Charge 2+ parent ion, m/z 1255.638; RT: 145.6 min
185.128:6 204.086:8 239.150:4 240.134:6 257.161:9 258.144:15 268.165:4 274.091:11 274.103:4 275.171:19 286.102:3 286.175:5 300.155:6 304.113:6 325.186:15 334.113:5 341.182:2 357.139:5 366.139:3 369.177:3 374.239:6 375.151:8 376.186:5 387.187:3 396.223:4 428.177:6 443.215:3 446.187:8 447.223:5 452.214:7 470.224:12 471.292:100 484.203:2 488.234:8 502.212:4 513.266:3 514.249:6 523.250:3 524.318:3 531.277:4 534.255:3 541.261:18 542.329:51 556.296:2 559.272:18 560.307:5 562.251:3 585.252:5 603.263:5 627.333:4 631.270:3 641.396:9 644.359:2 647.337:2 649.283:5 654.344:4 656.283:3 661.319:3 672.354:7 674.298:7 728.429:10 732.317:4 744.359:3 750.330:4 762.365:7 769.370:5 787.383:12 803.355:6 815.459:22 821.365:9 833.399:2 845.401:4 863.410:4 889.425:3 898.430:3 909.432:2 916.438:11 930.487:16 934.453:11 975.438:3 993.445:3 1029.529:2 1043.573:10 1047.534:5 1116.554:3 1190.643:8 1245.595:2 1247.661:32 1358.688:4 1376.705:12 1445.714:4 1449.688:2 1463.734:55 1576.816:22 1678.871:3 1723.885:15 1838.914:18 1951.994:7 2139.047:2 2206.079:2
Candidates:
- IATSDALDFLSEGFLDSSVAPVQK 99%
Modified residues: none | Calculated monoisotopic mass: 2509.2588 Da | Explained intensity: 76% | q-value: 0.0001 | Protein: Calpastatin (cast, A0A671UB59) | Position in protein: 455-478 | Species: Sparus aurata | Neutral mass: 2509.261 Da | Order not shown by the fragments: I1-A2, S4-D5, Q23-K24
Peak assignments: {"y2": 275.171, "y3": 374.239, "y4": 471.292, "y5": 542.329, "y6": 641.396, "y7": 728.429, "y8": 815.459, "y9": 930.487, "y10": 1043.573, "y11": 1190.643, "y12": 1247.661, "y13": 1376.705, "y14": 1463.734, "y15": 1576.816, "y16": 1723.885, "y17": 1838.914, "y18": 1951.994, "b2": 185.128, "b3": 286.175, "b5": 488.234, "b6": 559.272, "b7": 672.354, "b8": 787.383, "b9": 934.453, "b10": 1047.534, "y2-H2O": 257.161, "y2-NH3": 258.144, "y13-H2O": 1358.688, "y14-H2O": 1445.714, "b3-H2O": 268.165, "b5-H2O": 470.224, "b6-H2O": 541.261, "b7-H2O": 654.344, "b8-H2O": 769.370, "b9-H2O": 916.438, "b10-H2O": 1029.529, "b11-H2O": 1116.554, "b12-H2O": 1245.595, "b14-H2O": 1449.688, "a6": 531.277, "a7": 644.359, "int. SDA": 274.103, "int. TSD-H2O": 286.102, "int. DAL": 300.155, "int. TSD": 304.113, "int. PVQ": 325.186, "int. ATSD": 375.151, "int. LDF": 376.186, "int. SDAL": 387.187, "int. APVQ": 396.223, "int. ALDF": 447.223}

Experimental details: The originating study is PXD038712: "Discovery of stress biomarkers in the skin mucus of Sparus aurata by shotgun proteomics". The specimen is from Sparus aurata. Conditions of this sample: material: skin mucus; treatment: hypoxia. The enzyme used for digestion was trypsin. Spectra were acquired on Q Exactive.